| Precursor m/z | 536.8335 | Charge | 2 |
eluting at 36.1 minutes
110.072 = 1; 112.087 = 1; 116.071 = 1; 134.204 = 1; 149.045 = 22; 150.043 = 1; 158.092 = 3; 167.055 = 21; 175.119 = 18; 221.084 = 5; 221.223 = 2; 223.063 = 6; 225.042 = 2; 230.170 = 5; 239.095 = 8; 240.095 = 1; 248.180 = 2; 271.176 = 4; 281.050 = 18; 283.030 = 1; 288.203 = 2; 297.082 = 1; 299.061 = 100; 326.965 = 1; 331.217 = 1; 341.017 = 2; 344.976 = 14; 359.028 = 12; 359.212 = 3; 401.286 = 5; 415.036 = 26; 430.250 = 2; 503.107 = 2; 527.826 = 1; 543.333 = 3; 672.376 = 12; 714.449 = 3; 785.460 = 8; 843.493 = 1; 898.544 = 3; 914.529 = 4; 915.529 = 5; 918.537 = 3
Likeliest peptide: (tmt)-EAIELLR, probability 80% / (tmt)-EALELIR, probability 20%
The I/L forms fit the peaks equally well.
Neutral mass: 1071.652 Da
Ions assigned (first sequence): 112.087: Imm-R-NH3; 158.092: y1-NH3; 175.119: y1; 230.170: whole tag; 271.176: y2-NH3; 288.203: y2; 331.217: a1; 359.212: b1; 401.286: y3; 430.250: b2; 527.826: precursor-H2O²⁺; 543.333: b3; 672.376: b4; 714.449: y6; 785.460: b5; 898.544: b6

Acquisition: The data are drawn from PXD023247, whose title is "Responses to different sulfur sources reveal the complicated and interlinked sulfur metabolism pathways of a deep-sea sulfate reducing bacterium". The analysed material came from Oceanidesulfovibrio marinus. The sample: run type: fraction series; strain: CS1; material: cells. Proteins were cut into peptides with trypsin. Instrument: Q Exactive Plus (fragmentation by HCD).